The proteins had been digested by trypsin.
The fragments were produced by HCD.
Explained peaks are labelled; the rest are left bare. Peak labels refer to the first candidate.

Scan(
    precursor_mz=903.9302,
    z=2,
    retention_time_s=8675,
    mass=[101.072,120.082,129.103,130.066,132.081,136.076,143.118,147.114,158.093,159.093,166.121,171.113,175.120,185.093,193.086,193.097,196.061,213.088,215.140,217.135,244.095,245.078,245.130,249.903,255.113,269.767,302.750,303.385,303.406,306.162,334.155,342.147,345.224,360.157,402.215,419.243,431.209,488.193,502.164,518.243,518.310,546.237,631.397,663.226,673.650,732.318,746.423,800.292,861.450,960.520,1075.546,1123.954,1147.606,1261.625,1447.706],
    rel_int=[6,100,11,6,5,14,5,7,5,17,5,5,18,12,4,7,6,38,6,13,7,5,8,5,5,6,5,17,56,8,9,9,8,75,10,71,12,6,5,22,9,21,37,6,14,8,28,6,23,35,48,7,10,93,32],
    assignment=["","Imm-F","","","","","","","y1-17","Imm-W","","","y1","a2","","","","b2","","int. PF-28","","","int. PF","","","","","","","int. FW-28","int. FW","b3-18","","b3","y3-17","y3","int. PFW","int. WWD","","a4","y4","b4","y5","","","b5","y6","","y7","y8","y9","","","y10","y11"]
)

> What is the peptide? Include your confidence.
DPFWWDVDDLVPFR - 99%

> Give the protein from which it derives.
Mf5 protein (Mf, Q9VFC7), residues 310 to 323.

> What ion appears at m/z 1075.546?
The peak at m/z 1075.546 belongs to y9, i.e. the last 9 residues (DVDDLVPFR), charge 1+.

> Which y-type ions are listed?
y1, y3, y4, y5, y6, y7, y8, y9, y10 and y11.